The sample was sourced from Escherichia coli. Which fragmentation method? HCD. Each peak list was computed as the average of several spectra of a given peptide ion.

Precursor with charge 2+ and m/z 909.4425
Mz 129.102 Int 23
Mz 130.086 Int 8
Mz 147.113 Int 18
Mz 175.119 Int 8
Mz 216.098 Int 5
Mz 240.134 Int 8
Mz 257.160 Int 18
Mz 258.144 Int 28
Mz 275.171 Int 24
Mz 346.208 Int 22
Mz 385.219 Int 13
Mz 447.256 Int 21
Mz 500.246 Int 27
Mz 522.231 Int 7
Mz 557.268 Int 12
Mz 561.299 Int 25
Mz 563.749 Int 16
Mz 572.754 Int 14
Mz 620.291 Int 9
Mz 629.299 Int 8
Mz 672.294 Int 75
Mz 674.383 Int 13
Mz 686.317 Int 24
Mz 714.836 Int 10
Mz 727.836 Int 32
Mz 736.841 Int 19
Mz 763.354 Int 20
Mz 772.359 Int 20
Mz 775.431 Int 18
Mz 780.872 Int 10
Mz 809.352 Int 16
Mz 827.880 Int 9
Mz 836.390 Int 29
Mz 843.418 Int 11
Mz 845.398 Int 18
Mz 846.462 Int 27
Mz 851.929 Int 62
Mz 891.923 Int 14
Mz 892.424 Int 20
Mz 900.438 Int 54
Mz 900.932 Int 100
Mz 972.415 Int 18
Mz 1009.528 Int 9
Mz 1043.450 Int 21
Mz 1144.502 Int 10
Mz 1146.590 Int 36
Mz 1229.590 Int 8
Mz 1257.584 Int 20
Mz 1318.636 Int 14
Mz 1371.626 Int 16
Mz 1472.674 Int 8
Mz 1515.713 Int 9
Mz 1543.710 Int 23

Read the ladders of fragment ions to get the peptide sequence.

The precursor, m/z 909.4425 with charge state 2+, has neutral mass 1816.870 Da.

The y-ion series, read from the C-terminus, with a start of 19.018 (water plus a proton):
y1 147.113: +128.095 = K
y2 275.171: +128.058 = Q
y3 346.208: +71.037 = A
y4 447.256: +101.048 = T
y5 561.299: +114.043 = N
y6 674.383: +113.084 = L/I
y7 775.431: +101.048 = T
y8 846.462: +71.031 = A
y9 1009.528: +163.066 = Y
y10 1146.590: +137.062 = H
y12 1318.636: +172.046 = a gap that fits D + G (order open)
Going from the last y ion to the whole peptide (MH+): 499.24 = a stretch that the mass alone does not identify

We read the b series from the N-terminus, starting from a proton (1.007):
b? 385.219: +384.212 = a stretch that the mass alone does not identify
b? 500.246: +115.027 = D
b? 557.268: +57.022 = G
b? 672.294: +115.026 = D
b? 809.352: +137.058 = H
b? 972.415: +163.063 = Y
b? 1043.450: +71.035 = A
b? 1144.502: +101.052 = T
b? 1257.584: +113.082 = L/I
b? 1371.626: +114.042 = N
b? 1472.674: +101.048 = T
b? 1543.710: +71.036 = A
Mass difference, last b ion to MH+ minus H2O: 256.16 = a gap that fits K + Q (order open)

Putting the steps together: [gap 384.212]DGDHYATLNTAQK. This is not a full sequence. Leu and Ile weigh the same, so both are written L.

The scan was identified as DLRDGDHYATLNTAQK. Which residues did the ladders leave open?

DLR weighs 384.212, for the gap of 384.212.
The peptide's calculated mass is 1816.870 Da.

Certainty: very high, 99%
Assignments:
- 129.102: y1-H2O
- 130.086: y1-NH3
- 147.113: y1
- 216.098: internal NT
- 257.160: y2-H2O
- 258.144: y2-NH3
- 275.171: y2
- 346.208: y3
- 385.219: b3
- 447.256: y4
- 500.246: b4
- 522.231: b9++
- 557.268: b5
- 561.299: y5
- 563.749: b10-H2O++
- 572.754: b10++
- 620.291: b11-H2O++
- 629.299: b11++
- 672.294: b6
- 674.383: y6
- 686.317: b12++
- 727.836: b13-H2O++
- 736.841: b13++
- 763.354: b14-H2O++
- 772.359: b14++
- 775.431: y7
- 809.352: b7
- 827.880: b15-NH3++
- 836.390: b15++
- 843.418: y15-NH3++
- 846.462: y8
- 851.929: y15++
- 900.438: precursor-H2O++
- 900.932: precursor-NH3++
- 972.415: b8
- 1009.528: y9
- 1043.450: b9
- 1144.502: b10
- 1146.590: y10
- 1229.590: a11
- 1257.584: b11
- 1318.636: y12
- 1371.626: b12
- 1472.674: b13
- 1515.713: a14
- 1543.710: b14